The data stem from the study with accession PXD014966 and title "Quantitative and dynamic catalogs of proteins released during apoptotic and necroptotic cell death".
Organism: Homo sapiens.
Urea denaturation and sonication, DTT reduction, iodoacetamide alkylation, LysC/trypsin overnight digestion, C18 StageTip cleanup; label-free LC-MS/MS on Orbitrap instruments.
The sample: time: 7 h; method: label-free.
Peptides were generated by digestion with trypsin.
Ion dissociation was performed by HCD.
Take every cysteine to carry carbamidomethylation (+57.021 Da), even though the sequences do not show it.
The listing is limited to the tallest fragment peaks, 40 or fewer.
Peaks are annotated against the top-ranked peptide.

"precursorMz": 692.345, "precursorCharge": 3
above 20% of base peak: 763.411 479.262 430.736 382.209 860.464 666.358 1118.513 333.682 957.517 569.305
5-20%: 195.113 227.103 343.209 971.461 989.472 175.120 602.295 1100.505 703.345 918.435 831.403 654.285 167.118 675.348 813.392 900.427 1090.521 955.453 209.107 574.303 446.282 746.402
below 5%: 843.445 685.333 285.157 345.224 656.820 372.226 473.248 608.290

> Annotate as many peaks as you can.
175.12 (y1), 343.21 (y3), 569.31 (y5), 285.16 (y5++), 666.36 (y6), 333.68 (y6++), 763.41 (y7), 382.21 (y7++), 860.46 (y8), 430.74 (y8++), 957.52 (y9), 479.26 (y9++), 602.30 (b5), 703.35 (b6), 831.40 (b7), 918.44 (b8), 989.47 (b9), 1118.51 (b10), 608.29 (b11++), 656.82 (b12++), 843.45 (y8-NH3), 685.33 (b6-H2O), 813.39 (b7-H2O), 900.43 (b8-H2O), 971.46 (b9-H2O), 1100.51 (b10-H2O), 574.30 (a5), 675.35 (a6), 1090.52 (a10), 167.12 (internal-PP-CO), 195.11 (internal-PP), 227.10 (internal-EP)

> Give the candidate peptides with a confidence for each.
YSTLHTQSAEPPPPPEPAR
Estimated confidence: firm

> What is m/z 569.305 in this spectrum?
The peak at m/z 569.305 is y5: the last 5 residues (PEPAR), charge 1+.

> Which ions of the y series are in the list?
y1, y3, y5, y6, y7, y8 and y9.

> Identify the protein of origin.
CD99 antigen-like protein 2 (CD99L2, Q8TCZ2), residues 243 to 261.

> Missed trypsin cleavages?
None present.